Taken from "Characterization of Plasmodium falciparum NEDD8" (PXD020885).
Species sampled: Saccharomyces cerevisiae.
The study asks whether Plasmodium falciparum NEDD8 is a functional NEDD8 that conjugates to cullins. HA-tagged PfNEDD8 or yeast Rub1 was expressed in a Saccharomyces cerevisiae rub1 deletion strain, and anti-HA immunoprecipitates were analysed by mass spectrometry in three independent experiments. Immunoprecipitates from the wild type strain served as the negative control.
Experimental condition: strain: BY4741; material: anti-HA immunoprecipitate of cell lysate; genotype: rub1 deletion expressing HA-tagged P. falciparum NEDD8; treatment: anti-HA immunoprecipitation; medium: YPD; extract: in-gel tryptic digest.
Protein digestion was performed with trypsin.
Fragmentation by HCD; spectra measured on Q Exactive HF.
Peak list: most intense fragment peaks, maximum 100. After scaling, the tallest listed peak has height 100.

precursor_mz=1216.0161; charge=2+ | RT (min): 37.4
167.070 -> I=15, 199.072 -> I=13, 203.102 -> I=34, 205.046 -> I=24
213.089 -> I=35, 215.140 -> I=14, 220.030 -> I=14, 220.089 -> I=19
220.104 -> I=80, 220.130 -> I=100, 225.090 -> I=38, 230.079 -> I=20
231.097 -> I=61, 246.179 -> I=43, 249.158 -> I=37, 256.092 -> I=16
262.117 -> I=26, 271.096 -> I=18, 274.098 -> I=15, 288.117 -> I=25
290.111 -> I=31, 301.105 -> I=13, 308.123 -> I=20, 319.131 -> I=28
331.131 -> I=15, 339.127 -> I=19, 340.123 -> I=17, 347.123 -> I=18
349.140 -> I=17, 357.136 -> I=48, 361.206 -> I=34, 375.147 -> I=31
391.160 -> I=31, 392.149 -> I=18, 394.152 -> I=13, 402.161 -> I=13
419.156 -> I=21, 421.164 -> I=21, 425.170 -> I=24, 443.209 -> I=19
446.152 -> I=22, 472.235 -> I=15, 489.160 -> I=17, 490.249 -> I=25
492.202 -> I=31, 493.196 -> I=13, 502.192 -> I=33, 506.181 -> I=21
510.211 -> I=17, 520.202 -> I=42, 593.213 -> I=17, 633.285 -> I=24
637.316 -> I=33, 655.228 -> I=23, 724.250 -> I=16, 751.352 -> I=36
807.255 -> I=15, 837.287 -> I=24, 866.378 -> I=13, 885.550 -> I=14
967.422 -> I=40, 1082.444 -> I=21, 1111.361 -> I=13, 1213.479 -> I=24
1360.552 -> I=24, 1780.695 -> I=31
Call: TEGSYIYEQFMDTDNFEDVK - firm
Modified residues: none
Error: -1.4 ppm
Share of listed intensity explained: 44%
Bond coverage: 14 of 19
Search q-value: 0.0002
Protein: Inositol hexakisphosphate and diphosphoinositol-pentakisphosphate kinase (VIP1, Q06685)
Organism: Saccharomyces cerevisiae
Observed mass: 2430.018 Da
Residues the ladder does not order: T1-E2, Y5-I6, Y7-Q9, V19-K20
Assignments: 203.102 a2+, 213.089 b2-H2O+, 231.097 b2+, 246.179 y2+, 288.117 b3+, 290.111 GSY-H2O internal, 308.123 GSY internal, 357.136 b4-H2O+, 361.206 y3+, 375.147 b4+, 391.160 NFE internal, 472.235 y4-H2O+, 490.249 y4+, 506.181 DNFE internal, 520.202 b5-H2O+, 633.285 b6-H2O+, 637.316 y5+, 751.352 y6+, 866.378 y7+, 967.422 y8+, 1082.444 y9+, 1213.479 y10+, 1360.552 y11+, 1780.695 y14+